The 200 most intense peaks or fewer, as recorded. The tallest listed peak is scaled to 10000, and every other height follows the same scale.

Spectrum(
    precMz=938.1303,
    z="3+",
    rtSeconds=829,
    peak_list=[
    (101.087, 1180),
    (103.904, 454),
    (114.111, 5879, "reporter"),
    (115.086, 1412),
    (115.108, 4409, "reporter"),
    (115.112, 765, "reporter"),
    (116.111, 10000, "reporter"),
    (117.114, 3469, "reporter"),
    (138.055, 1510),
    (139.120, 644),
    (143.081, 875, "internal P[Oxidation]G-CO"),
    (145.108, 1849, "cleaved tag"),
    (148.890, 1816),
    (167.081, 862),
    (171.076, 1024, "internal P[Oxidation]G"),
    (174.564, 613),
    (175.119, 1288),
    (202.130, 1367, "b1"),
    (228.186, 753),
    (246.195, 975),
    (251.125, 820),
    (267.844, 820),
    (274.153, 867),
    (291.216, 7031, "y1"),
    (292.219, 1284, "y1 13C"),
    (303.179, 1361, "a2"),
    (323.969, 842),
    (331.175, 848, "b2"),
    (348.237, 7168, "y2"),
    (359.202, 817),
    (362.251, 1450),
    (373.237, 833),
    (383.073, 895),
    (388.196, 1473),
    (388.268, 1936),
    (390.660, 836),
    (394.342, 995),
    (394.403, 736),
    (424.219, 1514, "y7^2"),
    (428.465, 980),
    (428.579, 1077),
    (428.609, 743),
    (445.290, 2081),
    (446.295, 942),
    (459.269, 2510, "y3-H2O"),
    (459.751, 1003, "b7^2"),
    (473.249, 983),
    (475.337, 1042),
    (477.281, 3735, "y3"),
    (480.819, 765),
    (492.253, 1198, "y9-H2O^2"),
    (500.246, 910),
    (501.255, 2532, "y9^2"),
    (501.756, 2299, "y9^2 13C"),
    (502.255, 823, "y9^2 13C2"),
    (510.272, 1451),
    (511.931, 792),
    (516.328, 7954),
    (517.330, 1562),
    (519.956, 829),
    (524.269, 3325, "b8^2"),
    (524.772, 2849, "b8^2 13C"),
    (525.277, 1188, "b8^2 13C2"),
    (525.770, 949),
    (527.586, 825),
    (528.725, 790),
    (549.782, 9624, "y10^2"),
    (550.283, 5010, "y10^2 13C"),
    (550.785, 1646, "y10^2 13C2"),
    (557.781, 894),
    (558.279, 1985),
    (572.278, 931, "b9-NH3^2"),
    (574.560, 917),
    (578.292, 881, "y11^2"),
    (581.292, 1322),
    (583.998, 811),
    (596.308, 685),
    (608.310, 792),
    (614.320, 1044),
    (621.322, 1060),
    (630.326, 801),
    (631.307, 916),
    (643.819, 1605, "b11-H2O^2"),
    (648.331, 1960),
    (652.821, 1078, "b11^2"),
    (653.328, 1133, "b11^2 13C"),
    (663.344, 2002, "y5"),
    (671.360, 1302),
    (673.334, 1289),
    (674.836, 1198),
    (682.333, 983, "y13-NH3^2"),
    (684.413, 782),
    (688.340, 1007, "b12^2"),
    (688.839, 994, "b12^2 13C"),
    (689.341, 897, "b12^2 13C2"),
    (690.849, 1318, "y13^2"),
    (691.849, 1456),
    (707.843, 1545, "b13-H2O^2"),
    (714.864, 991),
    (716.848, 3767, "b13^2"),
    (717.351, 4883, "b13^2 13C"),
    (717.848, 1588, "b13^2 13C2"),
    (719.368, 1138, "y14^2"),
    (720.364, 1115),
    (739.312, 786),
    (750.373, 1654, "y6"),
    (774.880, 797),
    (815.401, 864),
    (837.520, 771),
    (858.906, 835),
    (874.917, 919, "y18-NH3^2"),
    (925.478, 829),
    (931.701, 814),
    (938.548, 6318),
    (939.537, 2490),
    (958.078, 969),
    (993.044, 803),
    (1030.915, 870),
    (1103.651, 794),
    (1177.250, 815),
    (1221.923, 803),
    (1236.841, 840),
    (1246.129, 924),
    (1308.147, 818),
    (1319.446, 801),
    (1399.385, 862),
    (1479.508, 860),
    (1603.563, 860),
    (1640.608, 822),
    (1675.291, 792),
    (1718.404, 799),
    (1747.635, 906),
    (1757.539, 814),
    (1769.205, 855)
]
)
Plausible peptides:
* [iTRAQ4plex]-GESGNK[iTRAQ4plex]GEP[Oxidation]GSAGPQGPPGPSGEEGK[iTRAQ4plex] [leaning, 70%]
* none of these [doubtful, 30%]
Precursor neutral mass: 2811.369 Da

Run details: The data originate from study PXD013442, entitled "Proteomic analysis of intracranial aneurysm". The sample under study is from Homo sapiens. Sample details: material: brain vessel tissue; groups in itraq mix: control and three intracranial aneurysm subgroups (pooled). Digestion protease: trypsin. Acquisition details: instrument LTQ Orbitrap, fragmentation HCD.